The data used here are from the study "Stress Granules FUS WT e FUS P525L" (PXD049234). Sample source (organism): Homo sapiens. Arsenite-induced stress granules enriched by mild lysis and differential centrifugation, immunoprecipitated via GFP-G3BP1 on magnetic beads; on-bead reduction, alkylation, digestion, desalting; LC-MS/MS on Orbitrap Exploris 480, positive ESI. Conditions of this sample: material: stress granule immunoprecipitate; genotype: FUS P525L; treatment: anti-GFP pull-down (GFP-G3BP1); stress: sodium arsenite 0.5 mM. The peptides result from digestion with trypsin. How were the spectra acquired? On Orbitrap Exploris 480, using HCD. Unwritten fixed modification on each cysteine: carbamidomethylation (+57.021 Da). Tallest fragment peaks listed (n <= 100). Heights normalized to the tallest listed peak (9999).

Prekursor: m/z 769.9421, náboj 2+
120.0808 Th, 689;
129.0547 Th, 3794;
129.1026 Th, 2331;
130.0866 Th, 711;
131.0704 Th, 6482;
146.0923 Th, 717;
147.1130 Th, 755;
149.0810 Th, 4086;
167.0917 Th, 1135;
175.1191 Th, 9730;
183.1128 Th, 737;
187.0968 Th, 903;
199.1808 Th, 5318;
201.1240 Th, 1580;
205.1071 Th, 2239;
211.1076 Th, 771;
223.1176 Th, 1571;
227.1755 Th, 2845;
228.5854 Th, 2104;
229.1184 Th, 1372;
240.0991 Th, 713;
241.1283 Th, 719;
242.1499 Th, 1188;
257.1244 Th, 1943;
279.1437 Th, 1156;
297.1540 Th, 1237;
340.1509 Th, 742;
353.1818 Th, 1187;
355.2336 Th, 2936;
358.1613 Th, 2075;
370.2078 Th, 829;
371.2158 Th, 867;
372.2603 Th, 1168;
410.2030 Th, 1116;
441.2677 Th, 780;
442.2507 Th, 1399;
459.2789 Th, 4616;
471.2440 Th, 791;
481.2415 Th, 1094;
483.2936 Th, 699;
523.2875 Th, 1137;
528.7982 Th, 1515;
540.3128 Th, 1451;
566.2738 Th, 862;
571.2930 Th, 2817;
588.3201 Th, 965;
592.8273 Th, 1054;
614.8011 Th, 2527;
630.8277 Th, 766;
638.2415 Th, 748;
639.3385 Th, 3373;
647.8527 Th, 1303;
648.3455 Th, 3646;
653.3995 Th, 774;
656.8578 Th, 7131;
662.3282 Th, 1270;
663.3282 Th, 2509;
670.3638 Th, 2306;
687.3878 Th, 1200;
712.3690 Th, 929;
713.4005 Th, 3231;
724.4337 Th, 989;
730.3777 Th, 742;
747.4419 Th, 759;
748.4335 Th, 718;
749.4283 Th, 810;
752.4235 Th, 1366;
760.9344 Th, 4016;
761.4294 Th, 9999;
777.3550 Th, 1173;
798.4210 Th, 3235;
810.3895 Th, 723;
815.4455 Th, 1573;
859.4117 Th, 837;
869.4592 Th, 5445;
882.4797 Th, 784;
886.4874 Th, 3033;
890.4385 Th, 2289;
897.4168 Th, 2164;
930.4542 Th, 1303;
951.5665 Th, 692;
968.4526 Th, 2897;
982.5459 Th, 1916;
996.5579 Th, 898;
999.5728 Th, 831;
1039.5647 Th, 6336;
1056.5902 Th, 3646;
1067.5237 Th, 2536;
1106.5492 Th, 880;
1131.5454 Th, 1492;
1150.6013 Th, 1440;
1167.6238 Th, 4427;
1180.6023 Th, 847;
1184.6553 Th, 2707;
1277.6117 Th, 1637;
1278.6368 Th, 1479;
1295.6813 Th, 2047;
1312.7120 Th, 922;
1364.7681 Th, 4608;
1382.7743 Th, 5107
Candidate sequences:
* LLQQGLAQVEAGRR (0.99)
PTMs: none
Precursor error: +0.5 ppm
Share of listed intensity explained: 59%
Cleavages seen: 11 of 13
Neutral mass: 1537.870 Da
Order taken from the database: A11-R13
Peak annotations:
- y1, 175.1191
- a2, 199.1808
- internal VE-CO, 201.1240
- internal VE-H2O, 211.1076
- b2, 227.1755
- internal VE, 229.1184
- internal LQ, 242.1499
- internal QQ, 257.1244
- b3, 355.2336
- internal LQQ, 370.2078
- y3-NH3, 371.2158
- y4-H2O, 441.2677
- y4-NH3, 442.2507
- y4, 459.2789
- b4, 483.2936
- b5-NH3, 523.2875
- y10²⁺, 528.7982
- b5, 540.3128
- y5-NH3, 571.2930
- y5, 588.3201
- y11²⁺, 592.8273
- y12-H2O²⁺, 647.8527
- y12-NH3²⁺, 648.3455
- b6, 653.3995
- y12²⁺, 656.8578
- y6-NH3, 670.3638
- y6, 687.3878
- y13²⁺, 713.4005
- b7, 724.4337
- precursor-H2O²⁺, 760.9344
- precursor-NH3²⁺, 761.4294
- y7-NH3, 798.4210
- y7, 815.4455
- y8-NH3, 869.4592
- y8, 886.4874
- b9, 951.5665
- y9-NH3, 982.5459
- y9, 999.5728
- y10-NH3, 1039.5647
- y10, 1056.5902
- y11-NH3, 1167.6238
- y11, 1184.6553
- y12-NH3, 1295.6813
- y12, 1312.7120
- b13, 1364.7681